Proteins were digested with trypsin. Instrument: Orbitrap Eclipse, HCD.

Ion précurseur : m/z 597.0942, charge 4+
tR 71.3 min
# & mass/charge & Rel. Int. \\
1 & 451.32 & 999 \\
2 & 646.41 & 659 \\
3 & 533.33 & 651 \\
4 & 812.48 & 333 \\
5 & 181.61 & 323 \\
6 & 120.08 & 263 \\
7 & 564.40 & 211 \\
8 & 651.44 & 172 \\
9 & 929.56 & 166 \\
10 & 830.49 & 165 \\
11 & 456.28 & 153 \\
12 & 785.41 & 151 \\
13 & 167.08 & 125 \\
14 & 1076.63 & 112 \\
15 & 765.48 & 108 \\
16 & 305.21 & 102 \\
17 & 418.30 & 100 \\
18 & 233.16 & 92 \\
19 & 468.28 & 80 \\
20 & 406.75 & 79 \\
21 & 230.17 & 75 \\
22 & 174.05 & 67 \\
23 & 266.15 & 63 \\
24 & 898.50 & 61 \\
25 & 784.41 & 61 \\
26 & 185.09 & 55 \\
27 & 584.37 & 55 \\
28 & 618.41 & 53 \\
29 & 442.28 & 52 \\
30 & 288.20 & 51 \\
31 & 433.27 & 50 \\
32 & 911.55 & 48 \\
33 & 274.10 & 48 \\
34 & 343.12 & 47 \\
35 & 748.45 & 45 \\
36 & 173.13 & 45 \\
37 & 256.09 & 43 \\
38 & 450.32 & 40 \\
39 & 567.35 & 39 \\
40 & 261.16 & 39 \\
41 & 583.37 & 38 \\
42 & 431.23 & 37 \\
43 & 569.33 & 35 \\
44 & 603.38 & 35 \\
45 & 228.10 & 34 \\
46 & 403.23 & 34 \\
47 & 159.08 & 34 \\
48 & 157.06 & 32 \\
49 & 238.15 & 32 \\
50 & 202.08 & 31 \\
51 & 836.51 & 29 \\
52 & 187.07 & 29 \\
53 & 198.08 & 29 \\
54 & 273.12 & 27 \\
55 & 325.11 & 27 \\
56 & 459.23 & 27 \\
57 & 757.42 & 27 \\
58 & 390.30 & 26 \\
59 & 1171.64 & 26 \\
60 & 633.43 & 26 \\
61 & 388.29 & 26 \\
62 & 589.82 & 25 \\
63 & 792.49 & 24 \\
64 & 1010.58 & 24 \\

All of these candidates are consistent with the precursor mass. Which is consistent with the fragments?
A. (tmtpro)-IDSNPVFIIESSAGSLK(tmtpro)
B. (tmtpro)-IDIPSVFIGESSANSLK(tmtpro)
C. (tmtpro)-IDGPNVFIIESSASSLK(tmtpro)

Option B: (tmtpro)-IDIPSVFIGESSANSLK(tmtpro).

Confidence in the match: firm
Annotation:
m/z 451.32: y1
m/z 646.41: b3
m/z 533.33: b2
m/z 812.48: b5-H2O
m/z 120.08: F immonium
m/z 564.40: y2
m/z 651.44: y3
m/z 929.56: b6
m/z 830.49: b5
m/z 167.08: internal PS-H2O
m/z 1076.63: b7
m/z 765.48: y4
m/z 305.21: whole tag
m/z 418.30: b1
m/z 233.16: internal FI-CO
m/z 185.09: internal PS
m/z 618.41: a3
m/z 911.55: b6-H2O
m/z 274.10: internal GES
m/z 748.45: y4-NH3
m/z 256.09: internal GES-H2O
m/z 261.16: internal FI
m/z 431.23: internal PSVF
m/z 159.08: internal SA
m/z 202.08: internal NS
m/z 836.51: y5
m/z 187.07: internal GE
m/z 273.12: internal SAN
m/z 390.30: a1
m/z 633.43: y3-H2O
m/z 589.82: y9-H2O(2+)
m/z 1010.58: y7